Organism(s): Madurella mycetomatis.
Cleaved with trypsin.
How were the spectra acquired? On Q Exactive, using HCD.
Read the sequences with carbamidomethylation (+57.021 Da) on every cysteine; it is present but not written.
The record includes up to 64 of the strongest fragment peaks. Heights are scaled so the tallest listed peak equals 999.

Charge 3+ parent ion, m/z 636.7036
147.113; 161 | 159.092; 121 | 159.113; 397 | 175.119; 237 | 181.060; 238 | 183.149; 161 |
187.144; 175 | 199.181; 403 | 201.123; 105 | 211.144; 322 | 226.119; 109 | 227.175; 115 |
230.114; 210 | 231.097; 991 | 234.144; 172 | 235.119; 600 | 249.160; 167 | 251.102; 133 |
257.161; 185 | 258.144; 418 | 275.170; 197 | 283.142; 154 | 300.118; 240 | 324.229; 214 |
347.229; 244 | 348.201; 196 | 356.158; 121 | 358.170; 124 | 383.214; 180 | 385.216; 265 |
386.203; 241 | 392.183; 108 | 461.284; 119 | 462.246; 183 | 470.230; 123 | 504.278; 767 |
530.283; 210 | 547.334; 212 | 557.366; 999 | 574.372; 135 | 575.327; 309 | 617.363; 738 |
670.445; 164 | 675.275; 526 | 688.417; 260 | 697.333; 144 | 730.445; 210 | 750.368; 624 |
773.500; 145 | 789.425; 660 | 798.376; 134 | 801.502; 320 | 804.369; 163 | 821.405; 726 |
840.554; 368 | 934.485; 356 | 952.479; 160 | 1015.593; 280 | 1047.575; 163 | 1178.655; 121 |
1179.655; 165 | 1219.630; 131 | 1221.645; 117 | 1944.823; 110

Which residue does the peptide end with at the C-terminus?
It is lysine (K).

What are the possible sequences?
1. LLPHLGGLVDYIITQQK - 99%

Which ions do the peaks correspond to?
147.113 y1; 199.181 a2; 227.175 b2; 257.161 y2-H2O; 258.144 y2-NH3; 275.170 y2; 324.229 b3; 348.201 int. LPH; 358.170 int. TQQ; 385.216 y3-H2O; 386.203 y3-NH3; 392.183 int. DYI; 461.284 b4; 462.246 int. PHLGG; 504.278 y4; 574.372 b5; 575.327 int. PHLGGL; 617.363 y5; 688.417 b7; 730.445 y6; 773.500 a8; 801.502 b8; 1015.593 b10; 1178.655 b11; 1179.655 b11+i